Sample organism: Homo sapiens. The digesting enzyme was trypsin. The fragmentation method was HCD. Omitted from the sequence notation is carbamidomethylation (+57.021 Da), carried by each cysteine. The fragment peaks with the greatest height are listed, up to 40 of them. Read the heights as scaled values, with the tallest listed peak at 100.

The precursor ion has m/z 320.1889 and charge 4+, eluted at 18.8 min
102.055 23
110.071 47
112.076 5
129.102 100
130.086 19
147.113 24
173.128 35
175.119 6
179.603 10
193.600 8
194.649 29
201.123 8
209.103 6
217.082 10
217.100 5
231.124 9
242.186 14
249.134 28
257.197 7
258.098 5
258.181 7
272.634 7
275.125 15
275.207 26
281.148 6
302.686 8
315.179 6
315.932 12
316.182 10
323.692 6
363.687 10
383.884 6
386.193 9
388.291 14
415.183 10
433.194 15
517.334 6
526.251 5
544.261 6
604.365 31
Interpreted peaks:
mz,ion
147.113,y1 +K
275.207,y2 +K
388.291,y3 +L
194.649,y3(2+)
517.334,y4 +E
604.365,y5 +S
302.686,y5(2+)
383.884,y10(3+)
281.148,b5(2+)
129.102,y1-H2O
130.086,y1-NH3
257.197,y2-H2O
258.181,y2-NH3
249.134,b2-NH3
386.193,b3-NH3
193.600,b3-NH3(2+)
544.261,b5-NH3
272.634,b5-NH3(2+)
315.932,prec-NH3(4+)
173.128,internal SI-CO
201.123,internal SI
209.103,internal HA
217.082,internal SE
242.186,internal LK
275.125,internal HH
433.194,internal HHAS
102.055,immonium E
110.071,immonium H
316.182,prec-NH3(4+) M+1
Best match: KHHASISELKK
ID confidence: near certain
Mods: none
Elemental formula: C56H96N18O16
Calculated mass: 1276.7252 Da
Bond coverage: 7 of 10
Protein: Protein 4.1 (EPB41, P11171)
Organism: Homo sapiens
Residues the ladder does not order: H2-S5